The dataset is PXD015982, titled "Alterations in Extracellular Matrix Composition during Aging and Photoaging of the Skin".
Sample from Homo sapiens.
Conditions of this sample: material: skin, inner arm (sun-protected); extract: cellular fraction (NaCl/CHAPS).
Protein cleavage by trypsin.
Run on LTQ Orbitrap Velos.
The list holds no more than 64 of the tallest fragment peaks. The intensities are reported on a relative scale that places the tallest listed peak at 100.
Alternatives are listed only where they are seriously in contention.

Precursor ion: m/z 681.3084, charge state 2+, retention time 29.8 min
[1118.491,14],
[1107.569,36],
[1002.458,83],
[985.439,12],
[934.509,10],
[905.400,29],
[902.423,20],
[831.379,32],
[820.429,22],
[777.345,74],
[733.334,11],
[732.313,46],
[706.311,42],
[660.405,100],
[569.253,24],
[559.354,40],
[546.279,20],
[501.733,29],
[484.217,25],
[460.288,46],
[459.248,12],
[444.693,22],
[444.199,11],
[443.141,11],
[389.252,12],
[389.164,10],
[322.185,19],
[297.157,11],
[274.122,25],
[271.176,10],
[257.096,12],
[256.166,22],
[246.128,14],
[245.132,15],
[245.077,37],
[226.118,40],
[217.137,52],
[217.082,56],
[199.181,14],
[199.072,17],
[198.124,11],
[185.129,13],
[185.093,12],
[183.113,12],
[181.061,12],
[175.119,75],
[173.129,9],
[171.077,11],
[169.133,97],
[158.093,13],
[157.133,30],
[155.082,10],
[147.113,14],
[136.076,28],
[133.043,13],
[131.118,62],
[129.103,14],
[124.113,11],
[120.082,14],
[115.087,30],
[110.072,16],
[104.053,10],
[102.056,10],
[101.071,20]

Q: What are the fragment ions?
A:
m/z 175.12: y1
m/z 322.19: y2
m/z 459.25: y3
m/z 546.28: y4
m/z 706.31: y5
m/z 777.35: y6
m/z 905.40: y7
m/z 1002.46: y8
m/z 501.73: y8++
m/z 245.13: b2
m/z 158.09: y1-NH3
m/z 444.20: y7-H2O++
m/z 444.69: y7-NH3++
m/z 985.44: y8-NH3
m/z 217.14: a2
m/z 297.16: int. PQA
m/z 101.07: imm. Q
m/z 104.05: imm. M
m/z 110.07: imm. H
m/z 120.08: imm. F
m/z 133.04: imm. C(cam)

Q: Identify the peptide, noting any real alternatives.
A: {"LMDPQAC(cam)SHFR": "99%"}